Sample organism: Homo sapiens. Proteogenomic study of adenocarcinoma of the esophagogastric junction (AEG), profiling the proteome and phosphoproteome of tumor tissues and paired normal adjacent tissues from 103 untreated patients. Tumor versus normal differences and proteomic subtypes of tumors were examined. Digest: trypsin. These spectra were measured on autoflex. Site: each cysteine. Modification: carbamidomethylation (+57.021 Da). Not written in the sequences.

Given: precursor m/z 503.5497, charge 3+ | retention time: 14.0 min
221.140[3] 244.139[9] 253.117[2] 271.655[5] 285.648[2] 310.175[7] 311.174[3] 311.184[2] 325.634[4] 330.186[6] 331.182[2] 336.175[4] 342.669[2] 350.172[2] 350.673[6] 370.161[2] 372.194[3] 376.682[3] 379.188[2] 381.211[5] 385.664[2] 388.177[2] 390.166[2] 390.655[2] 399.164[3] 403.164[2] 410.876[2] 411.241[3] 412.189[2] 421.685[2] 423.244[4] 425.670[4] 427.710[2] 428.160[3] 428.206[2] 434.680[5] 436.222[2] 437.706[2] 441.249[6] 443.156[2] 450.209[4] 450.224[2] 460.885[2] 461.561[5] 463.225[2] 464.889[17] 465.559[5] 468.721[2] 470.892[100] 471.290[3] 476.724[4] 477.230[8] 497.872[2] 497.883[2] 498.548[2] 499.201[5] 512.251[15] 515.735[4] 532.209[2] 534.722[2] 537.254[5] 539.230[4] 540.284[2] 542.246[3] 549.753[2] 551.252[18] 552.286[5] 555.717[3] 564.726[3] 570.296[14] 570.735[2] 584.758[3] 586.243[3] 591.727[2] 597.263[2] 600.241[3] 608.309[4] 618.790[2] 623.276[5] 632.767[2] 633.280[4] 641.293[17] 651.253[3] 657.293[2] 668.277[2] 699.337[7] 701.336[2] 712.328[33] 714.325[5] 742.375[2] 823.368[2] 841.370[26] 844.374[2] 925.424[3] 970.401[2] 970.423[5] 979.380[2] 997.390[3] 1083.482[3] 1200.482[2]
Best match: RSS[Phospho]KEEAEMAYK (prob. 80%); RS[Phospho]SKEEAEMAYK (prob. 20%)
The peaks do not settle the modification site.
Protein: Polymeric immunoglobulin receptor (PIGR, P01833); Residues: 733-744; Observed mass: 1507.627 Da
What each peak is (top candidate):
| m/z | ion |
|---|---|
| 470.892 | precursor-H3PO4+++ |
| 712.328 | y6 |
| 841.370 | y7 |
| 551.252 | b10-H3PO4++ |
| 641.293 | y5 |
| 512.251 | y4 |
| 570.296 | b5-H3PO4 |
| 244.139 | b2 |
| 310.175 | y2 |
| 699.337 | b6-H3PO4 |
| 441.249 | b4-H3PO4 |
| 381.211 | y3 |
| 623.276 | y5-H2O |
| 434.680 | b7++ |
| 499.201 | b8++ |
| 970.423 | y8 |
| 539.230 | b4 |
| 515.735 | b9-H3PO4++ |
| 450.209 | b8-H3PO4++ |
| 425.670 | b7-H2O++ |
| 325.634 | b5-H2O++ |
| 600.241 | b10++ |
| 555.717 | b9-H2O++ |
| 564.726 | b9++ |
| 651.253 | b5-NH3 |
| 997.390 | b8 |
| 399.164 | b6++ |
| 497.883 | precursor-NH3+++ |
| 403.164 | int. AEMA |
| 549.753 | y9++ |
| 591.727 | b10-NH3++ |
| 823.368 | y7-H2O |
| 285.648 | b5-H3PO4++ |
| 412.189 | y7-H2O++ |
| 390.655 | b6-NH3++ |
| 668.277 | b5 |
| 979.380 | b8-H2O |
| 350.172 | b6-H3PO4++ |